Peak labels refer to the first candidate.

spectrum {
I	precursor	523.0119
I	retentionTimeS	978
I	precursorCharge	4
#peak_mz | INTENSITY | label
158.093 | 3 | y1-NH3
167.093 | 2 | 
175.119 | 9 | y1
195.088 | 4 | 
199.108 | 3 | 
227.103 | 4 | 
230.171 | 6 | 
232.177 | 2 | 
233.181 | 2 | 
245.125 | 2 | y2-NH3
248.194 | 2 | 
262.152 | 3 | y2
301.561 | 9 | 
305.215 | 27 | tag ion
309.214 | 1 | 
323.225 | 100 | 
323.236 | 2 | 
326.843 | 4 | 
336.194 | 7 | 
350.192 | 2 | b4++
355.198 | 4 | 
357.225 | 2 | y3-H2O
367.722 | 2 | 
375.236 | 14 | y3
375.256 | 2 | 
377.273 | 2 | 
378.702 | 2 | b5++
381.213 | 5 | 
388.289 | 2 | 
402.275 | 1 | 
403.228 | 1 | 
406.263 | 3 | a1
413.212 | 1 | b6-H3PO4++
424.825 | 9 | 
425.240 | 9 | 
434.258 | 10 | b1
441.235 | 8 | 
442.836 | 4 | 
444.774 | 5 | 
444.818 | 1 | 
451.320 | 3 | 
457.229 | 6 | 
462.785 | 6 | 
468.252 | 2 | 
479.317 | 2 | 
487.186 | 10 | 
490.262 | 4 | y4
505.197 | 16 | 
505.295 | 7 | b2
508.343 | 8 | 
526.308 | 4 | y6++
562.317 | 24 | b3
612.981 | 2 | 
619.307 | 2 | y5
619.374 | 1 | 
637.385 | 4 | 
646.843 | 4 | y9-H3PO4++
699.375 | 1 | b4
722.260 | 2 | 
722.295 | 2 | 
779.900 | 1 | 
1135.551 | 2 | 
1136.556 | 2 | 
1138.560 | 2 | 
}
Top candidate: [+304.2071]-EAGHGS[+79.9663]DK[+304.2071]EDISR - very high, 99%
Modifications: a TMTpro tag on the N-terminus, phosphorylation on S6 and a TMTpro tag on K8
Monoisotopic mass: 2088.0134 Da
Cleavages seen: 11 of 12
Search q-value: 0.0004
Taxon: Mus musculus

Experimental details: Taxonomy: Mus musculus. Experimental condition: material: brain. Digest: trypsin. MS instrument: Q Exactive HF | fragmentation: HCD.